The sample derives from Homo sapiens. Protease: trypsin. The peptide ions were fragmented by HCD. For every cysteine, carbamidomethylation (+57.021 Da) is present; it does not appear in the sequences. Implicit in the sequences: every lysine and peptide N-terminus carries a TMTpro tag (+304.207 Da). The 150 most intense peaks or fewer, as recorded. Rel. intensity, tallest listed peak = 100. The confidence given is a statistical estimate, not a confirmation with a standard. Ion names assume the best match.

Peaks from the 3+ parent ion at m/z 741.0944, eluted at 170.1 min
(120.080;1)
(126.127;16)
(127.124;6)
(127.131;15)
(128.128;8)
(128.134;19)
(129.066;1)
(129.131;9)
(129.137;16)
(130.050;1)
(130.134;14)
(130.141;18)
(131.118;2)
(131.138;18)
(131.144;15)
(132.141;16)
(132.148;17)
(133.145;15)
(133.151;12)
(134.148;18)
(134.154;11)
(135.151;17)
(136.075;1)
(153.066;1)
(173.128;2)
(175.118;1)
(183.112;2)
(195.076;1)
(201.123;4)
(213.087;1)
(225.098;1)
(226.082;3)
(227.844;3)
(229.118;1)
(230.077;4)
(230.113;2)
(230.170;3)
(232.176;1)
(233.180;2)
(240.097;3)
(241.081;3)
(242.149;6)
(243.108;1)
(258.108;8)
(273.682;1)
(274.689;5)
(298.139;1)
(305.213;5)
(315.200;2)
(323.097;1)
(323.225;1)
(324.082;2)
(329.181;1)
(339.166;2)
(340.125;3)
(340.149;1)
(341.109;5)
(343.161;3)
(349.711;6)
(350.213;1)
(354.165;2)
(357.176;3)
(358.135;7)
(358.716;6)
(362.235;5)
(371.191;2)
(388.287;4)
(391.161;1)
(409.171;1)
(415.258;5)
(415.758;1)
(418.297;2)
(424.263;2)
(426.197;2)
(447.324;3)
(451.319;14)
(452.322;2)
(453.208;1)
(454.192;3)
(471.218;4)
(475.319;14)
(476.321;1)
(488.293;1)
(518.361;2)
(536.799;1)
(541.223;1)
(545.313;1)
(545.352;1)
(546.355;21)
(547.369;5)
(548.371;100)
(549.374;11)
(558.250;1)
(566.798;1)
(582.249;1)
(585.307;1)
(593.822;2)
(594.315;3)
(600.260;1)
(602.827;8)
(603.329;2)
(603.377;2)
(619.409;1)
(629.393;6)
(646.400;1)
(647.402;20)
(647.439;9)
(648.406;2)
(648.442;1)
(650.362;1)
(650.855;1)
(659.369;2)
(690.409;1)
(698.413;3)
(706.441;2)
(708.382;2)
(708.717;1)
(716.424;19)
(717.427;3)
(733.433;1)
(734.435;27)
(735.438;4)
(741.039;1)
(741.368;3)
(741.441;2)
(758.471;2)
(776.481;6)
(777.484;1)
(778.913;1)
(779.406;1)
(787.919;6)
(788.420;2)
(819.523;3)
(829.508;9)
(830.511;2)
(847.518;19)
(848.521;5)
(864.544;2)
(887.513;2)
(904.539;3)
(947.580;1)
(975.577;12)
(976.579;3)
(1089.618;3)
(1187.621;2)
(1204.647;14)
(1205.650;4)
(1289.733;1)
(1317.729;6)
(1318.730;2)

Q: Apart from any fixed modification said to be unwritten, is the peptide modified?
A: No, nothing to report.

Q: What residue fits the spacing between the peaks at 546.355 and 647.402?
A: A difference of 101.047 is observed; it matches threonine (T), residue mass 101.048.

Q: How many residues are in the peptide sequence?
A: Peptide length = 15 residues.

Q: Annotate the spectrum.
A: y1 451.32, y2 548.37, y2²⁺ 274.69, y3 647.44, y4 776.48, y5 904.54, b1 362.24, b2 475.32, b3 546.36, b4 647.40, b5 734.44, b6 847.52, b7 975.58, b8 1089.62, b9 1204.65, b10 1317.73, y4-H2O 758.47, y5-NH3 887.51, b4-H2O 629.39, b5-H2O 716.42, b6-H2O 829.51, b9-NH3 1187.62, a2 447.32, a3 518.36, a4 619.41, a5 706.44, a6 819.52, a7 947.58, a10 1289.73, SL-CO internal 173.13, SL-H2O internal 183.11, SL internal 201.12, DL internal 229.12, ND internal 230.08, QE-CO internal 230.11, QE-H2O internal 240.10, LQ internal 242.15, QN internal 243.11, QE internal 258.11, SLQ internal 329.18, NDL internal 343.16, DLQ internal 357.18, QND internal 358.14, LQE internal 371.19, LQND internal 471.22, whole tag 305.21, reporter 126.13, reporter 127.12, reporter 127.13, reporter 128.13, reporter 128.13, reporter 129.13, reporter 129.14, reporter 130.13, reporter 130.14, reporter 131.14, reporter 131.14, reporter 132.14, reporter 132.15, reporter 133.15, reporter 133.15, reporter 134.15, reporter 134.15, reporter 135.15, y1+i 452.32, b2+i 476.32, y2+i 549.37, b4+i 648.41, y3+i 648.44, b5-H2O+i 717.43, b5+i 735.44, y4+i 777.48, b6-H2O+i 830.51, b6+i 848.52, b7+i 976.58, b9+i 1205.65, b10+i 1318.73

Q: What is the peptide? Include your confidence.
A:
#1 GLATSLQNDLQEVPK 0.99

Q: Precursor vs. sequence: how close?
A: The deviation from the calculated m/z of 741.0943 is +0.1 ppm.

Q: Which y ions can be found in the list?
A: y1, y2, y3, y4 and y5.